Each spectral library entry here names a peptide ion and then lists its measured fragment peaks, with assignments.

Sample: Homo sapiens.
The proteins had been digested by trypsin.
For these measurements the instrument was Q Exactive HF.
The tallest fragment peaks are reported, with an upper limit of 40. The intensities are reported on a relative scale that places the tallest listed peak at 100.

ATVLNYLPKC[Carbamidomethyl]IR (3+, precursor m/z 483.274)
100.076: 26, 110.060: 8, 110.071: 13, 120.081: 29, 127.087: 10,
129.102: 18, 130.086: 7, 136.076: 31 <imm. Y>, 145.097: 38 <a2>, 147.113: 12,
159.091: 9, 173.092: 20 <b2>, 173.129: 23 <int TV-CO>, 175.119: 17 <y1>, 183.113: 8 <int TV-H2O>,
185.165: 22 <int VL-CO>, 201.123: 12 <int TV>, 213.160: 11 <int VL>, 216.512: 15, 228.135: 22 <int LN>,
249.160: 28 <int YL-CO>, 250.119: 14 <int NY-CO>, 254.149: 12 <b3-H2O>, 277.154: 8 <int YL>, 278.114: 8 <int NY>,
327.202: 13 <int VLN>, 391.198: 28 <int LNY>, 490.265: 8 <int VLNY>, 502.335: 9, 576.334: 7 <y4>,
588.826: 11 <y9²⁺>, 615.421: 10, 627.381: 14, 638.364: 10 <y10²⁺>, 656.347: 6 <y5-NH3>,
673.381: 100 <y5>, 675.379: 10, 786.468: 26 <y6>, 949.526: 9 <y7>, 1063.567: 12 <y8>
P(correct): 0.99

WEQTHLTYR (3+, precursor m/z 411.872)
86.097: 40 <imm. L/I>, 102.055: 7 <imm. E>, 110.071: 36 <imm. H>, 116.071: 5, 120.081: 11,
127.087: 4, 129.066: 6, 129.102: 12, 130.065: 8, 130.086: 5,
132.081: 27, 136.076: 12 <imm. Y>, 144.080: 9, 147.113: 7, 155.082: 6,
156.079: 4, 159.091: 40 <imm. W>, 170.060: 100, 175.119: 20 <y1>, 216.103: 4,
225.101: 5, 240.097: 8, 271.108: 5, 299.104: 5, 338.182: 8 <y2>,
342.190: 4, 345.190: 6 <y5²⁺>, 385.230: 61, 439.229: 31 <y3>, 441.221: 9,
450.212: 6, 451.231: 6 <y7-NH3²⁺>, 478.206: 7, 515.260: 11 <y8-H2O²⁺>, 525.251: 4,
552.313: 35 <y4>, 558.324: 5, 671.408: 5, 689.372: 15 <y5>, 790.416: 15 <y6>
P(correct): 0.99